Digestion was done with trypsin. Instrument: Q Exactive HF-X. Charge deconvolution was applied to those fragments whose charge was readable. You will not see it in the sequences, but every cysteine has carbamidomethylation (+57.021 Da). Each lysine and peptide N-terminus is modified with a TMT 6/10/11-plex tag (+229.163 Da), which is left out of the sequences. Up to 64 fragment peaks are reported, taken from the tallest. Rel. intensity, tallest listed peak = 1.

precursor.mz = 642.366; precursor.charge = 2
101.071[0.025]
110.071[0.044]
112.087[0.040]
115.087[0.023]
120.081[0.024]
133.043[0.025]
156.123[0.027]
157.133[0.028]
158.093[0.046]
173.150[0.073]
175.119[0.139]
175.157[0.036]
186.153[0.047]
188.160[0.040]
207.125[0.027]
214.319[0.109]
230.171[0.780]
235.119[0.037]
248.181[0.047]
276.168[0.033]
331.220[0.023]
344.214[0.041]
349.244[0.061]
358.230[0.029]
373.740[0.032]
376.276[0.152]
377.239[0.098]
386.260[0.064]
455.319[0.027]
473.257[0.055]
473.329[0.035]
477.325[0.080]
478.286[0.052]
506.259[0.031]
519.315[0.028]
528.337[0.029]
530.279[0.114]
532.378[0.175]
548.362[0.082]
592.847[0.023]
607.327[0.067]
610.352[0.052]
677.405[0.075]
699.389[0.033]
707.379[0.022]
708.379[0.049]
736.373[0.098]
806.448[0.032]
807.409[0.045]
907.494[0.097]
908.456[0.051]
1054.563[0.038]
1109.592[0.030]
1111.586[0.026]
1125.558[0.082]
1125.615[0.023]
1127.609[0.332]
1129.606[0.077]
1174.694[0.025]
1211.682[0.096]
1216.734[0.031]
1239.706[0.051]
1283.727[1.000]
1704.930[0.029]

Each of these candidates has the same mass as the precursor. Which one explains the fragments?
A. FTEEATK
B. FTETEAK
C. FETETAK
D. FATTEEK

The answer is A. The b and y ions that match come to 12 for A, 9 for B, 8 for C and 4 for D.

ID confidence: almost certain
Fragment ions: [(120.08, "Imm-F"), (230.17, "tag ion"), (349.24, "a1"), (376.28, "y1"), (377.24, "b1"), (477.33, "y2"), (478.29, "b2"), (548.36, "y3"), (607.33, "b3"), (677.41, "y4"), (708.38, "a4"), (736.37, "b4"), (806.45, "y5"), (807.41, "b5"), (907.49, "y6"), (908.46, "b6"), (1283.73, "prec")]